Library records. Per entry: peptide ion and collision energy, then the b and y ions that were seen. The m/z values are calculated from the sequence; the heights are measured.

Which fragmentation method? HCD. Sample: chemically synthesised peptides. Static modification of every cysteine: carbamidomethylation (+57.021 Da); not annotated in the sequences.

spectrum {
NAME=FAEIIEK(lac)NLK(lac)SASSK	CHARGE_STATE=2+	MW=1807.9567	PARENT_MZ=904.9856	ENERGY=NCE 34
147.11 188 y(1)
219.11 585 b(2)
234.14 154 y(2)
321.18 178 y(3)
348.16 916 b(3)
392.21 163 y(4)
461.24 315 b(4)
479.25 551 y(5)
679.36 326 y(6)
792.45 149 y(7)
903.48 62 b(7)
906.49 425 y(8)
1106.61 447 y(9)
1130.61 64 b(9)
1235.65 664 y(10)
1330.73 119 b(10)
1348.73 1000 y(11)
1461.82 107 y(12)
}

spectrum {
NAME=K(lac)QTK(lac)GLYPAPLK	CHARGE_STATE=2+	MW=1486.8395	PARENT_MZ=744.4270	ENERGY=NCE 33
147.11 912 y(1)
260.20 343 y(2)
329.18 906 b(2)
357.25 938 y(3)
428.29 119 y(4)
430.23 228 b(3)
525.34 1000 y(5)
688.40 376 y(6)
858.51 480 y(8)
1058.62 228 y(9)
1131.60 221 b(9)
1159.67 605 y(10)
}

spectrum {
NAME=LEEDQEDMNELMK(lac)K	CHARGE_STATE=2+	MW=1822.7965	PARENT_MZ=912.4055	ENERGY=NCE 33
147.11 326 y(1)
243.13 974 b(2)
347.23 1000 y(2)
372.18 153 b(3)
478.27 696 y(3)
487.20 169 b(4)
591.35 399 y(4)
720.40 205 y(5)
834.44 383 y(6)
965.48 322 y(7)
1080.51 628 y(8)
1209.55 454 y(9)
1337.61 82 y(10)
1452.63 232 y(11)
1581.68 158 y(12)
}